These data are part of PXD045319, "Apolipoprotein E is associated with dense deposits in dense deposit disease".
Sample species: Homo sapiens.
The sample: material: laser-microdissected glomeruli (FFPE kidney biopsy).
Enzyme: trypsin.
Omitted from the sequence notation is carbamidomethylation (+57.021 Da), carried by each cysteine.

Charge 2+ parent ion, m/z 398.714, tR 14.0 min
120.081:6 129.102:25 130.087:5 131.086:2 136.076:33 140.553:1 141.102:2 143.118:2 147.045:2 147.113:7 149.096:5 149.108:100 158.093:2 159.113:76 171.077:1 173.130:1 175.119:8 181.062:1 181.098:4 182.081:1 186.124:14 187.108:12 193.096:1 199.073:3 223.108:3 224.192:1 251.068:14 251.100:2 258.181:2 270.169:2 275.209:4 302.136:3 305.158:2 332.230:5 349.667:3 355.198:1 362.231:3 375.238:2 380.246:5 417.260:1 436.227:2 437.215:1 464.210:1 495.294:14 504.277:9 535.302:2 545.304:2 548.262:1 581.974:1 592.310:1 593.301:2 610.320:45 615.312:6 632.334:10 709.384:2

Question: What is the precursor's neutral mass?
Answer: Subtract 1.00728 from the m/z and multiply the result by 2: 795.413 Da.

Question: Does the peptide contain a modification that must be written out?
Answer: No, none to report.

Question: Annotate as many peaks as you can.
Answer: 147.11: y1 +K, 275.21: y2 +K, 332.23: y3 +G, 495.29: y4 +Y, 610.32: y5 +D, 709.38: y6 +V, 355.20: y6^2+, 187.11: b2 +SV, 302.14: b3 +D, 129.10: y1-18, 130.09: y1-17, 258.18: y2-17, 592.31: y5-18, 593.30: y5-17, 159.11: a2, 186.12: int(GK), 136.08: Y immonium

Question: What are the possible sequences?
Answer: SVDYGKK [very strong, 99%]

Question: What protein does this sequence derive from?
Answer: Tubulin alpha-1A chain (TUBA1A, Q71U36), residues 158 to 164 (not unique: other genes encoding it, 4).

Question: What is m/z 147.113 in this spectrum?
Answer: Identity of m/z 147.113: y1 - the last residue (K), charge 1+.

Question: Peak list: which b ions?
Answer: b2 and b3.